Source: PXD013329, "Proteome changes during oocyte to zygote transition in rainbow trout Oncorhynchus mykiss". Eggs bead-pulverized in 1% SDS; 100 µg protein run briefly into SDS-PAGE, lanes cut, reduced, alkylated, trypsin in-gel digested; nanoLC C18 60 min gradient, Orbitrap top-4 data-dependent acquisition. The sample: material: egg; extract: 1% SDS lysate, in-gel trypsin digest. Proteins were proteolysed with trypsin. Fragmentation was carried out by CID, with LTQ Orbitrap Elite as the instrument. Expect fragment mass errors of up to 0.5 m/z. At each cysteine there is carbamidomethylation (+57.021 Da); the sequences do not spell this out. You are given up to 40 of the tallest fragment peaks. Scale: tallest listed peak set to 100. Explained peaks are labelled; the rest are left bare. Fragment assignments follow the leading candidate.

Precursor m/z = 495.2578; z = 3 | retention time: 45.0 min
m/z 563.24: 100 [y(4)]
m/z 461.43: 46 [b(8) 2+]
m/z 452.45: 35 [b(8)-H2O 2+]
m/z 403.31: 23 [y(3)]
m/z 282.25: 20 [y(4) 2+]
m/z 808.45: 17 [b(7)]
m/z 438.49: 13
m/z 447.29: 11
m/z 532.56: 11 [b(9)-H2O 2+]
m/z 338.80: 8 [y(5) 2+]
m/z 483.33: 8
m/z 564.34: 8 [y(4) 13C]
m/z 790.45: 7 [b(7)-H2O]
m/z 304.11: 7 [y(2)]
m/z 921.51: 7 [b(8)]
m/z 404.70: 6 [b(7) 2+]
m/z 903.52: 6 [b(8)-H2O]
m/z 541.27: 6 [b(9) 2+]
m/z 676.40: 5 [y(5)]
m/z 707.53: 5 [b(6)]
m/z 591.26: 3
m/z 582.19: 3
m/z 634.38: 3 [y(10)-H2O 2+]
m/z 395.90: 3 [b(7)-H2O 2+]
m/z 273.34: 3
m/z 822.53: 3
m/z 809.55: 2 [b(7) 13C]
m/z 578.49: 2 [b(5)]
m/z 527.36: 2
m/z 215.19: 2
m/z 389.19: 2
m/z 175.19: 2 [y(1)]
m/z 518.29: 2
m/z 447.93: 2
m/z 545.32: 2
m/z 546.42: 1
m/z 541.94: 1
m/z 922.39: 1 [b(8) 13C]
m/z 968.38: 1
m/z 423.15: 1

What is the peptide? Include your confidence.
#1 VVHLEETICVER 99%

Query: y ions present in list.
y1, y2, y3, y4 and y5.

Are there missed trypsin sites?
Count: 0.